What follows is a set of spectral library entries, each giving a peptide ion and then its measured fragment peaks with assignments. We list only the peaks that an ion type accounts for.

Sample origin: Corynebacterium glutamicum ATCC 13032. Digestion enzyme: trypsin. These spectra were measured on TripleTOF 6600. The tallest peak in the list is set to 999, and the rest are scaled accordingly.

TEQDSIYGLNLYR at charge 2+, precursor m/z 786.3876
	898.494 | 999 y7
	136.076 | 393 imm Y
	175.118 | 328 y1
	1098.595 | 250 y9
	735.418 | 245 y6
	321.153 | 203 y2-NH3
	285.158 | 189 GLN internal
	565.309 | 166 y4
	451.272 | 161 y3
	1011.572 | 125 y8
	1213.620 | 120 y10
Confidence: 0.99

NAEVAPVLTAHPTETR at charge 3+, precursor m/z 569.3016
	603.311 | 999 y5
	912.461 | 641 y8
	1025.535 | 498 y9
	740.369 | 426 y6
	158.095 | 409 a2
	315.132 | 374 b3
	811.402 | 370 y7
	276.169 | 322 y2
	186.087 | 301 b2
	1221.662 | 255 y11
	110.072 | 236 imm H
	102.055 | 169 imm E
	169.061 | 156 b2-NH3
	235.122 | 150 HP internal
	586.289 | 149 y5-NH3
	1124.601 | 142 y10
	268.165 | 105 VAP internal
	723.347 | 104 y6-NH3
	310.215 | 98 PVL internal
	895.415 | 91 y8-NH3
	259.143 | 83 y2-NH3
	585.302 | 83 y5-H2O
Confidence: 0.99

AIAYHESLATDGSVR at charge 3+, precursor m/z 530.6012
	157.134 | 999 a2
	418.241 | 993 y4
	110.071 | 613 imm H
	1034.495 | 440 y10
	175.120 | 429 y1
	634.316 | 391 y6
	185.128 | 338 b2
	257.166 | 208 y2-NH3
	533.276 | 203 y5
	905.477 | 183 y9
	1016.497 | 178 y10-H2O
	361.217 | 178 y3
	754.353 | 178 b7-H2O
Confidence: 0.99

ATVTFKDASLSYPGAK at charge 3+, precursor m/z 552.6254
	372.225 | 999 y4
	129.103 | 841 y1-H2O
	136.078 | 424 imm Y
	145.099 | 267 a2
	155.083 | 250 b2-H2O
	622.325 | 219 y6
	1008.514 | 208 y10
	201.126 | 198 y2-NH3
	173.092 | 192 b2
	218.150 | 171 y2
	275.174 | 148 y3
	130.088 | 146 y1-NH3
	120.083 | 146 imm F
	254.147 | 139 b3-H2O
	355.205 | 136 b4-H2O
	535.288 | 102 y5
	244.133 | 91 KD internal
	893.486 | 91 y9
Confidence: 0.99